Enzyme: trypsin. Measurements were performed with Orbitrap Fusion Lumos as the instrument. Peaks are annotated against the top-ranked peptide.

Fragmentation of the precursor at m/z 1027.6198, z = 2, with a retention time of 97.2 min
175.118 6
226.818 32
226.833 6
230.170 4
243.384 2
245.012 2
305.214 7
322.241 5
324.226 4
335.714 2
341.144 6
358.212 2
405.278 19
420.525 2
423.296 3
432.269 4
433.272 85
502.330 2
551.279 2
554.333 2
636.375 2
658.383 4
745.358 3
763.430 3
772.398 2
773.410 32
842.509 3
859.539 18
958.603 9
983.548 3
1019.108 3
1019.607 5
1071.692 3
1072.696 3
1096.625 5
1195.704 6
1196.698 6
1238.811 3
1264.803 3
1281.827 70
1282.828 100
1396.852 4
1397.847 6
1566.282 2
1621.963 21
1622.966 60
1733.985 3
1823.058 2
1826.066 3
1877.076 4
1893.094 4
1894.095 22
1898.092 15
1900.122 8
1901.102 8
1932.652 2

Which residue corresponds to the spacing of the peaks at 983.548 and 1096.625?
Taking the difference yields 113.077, in agreement with leucine or isoleucine (L/I), residue mass 113.084.

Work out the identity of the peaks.
175.118 [y(1)] | 305.214 [tag ion] | 324.226 [internal-PLL] | 341.144 [internal-PQD] | 358.212 [internal-PLF] | 405.278 [a(1)] | 423.296 [internal-PLLV] | 433.272 [b(1)] | 502.330 [y(4)] | 551.279 [internal-PQDPL] | 658.383 [b(3)] | 773.410 [b(4)] | 842.509 [y(7)-NH3] | 859.539 [y(7)] | 958.603 [y(8)] | 983.548 [b(6)] | 1019.108 [prec-NH3^2] | 1019.607 [prec-NH3^2+i] | 1071.692 [y(9)] | 1072.696 [y(9)+i] | 1096.625 [b(7)] | 1195.704 [b(8)] | 1196.698 [b(8)+i] | 1264.803 [y(11)-NH3] | 1281.827 [y(11)] | 1282.828 [y(11)+i] | 1396.852 [y(12)] | 1397.847 [y(12)+i] | 1621.963 [y(14)]

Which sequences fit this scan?
[+304.2071]-QPQDPLLVPLFTLIR (confidence 99%)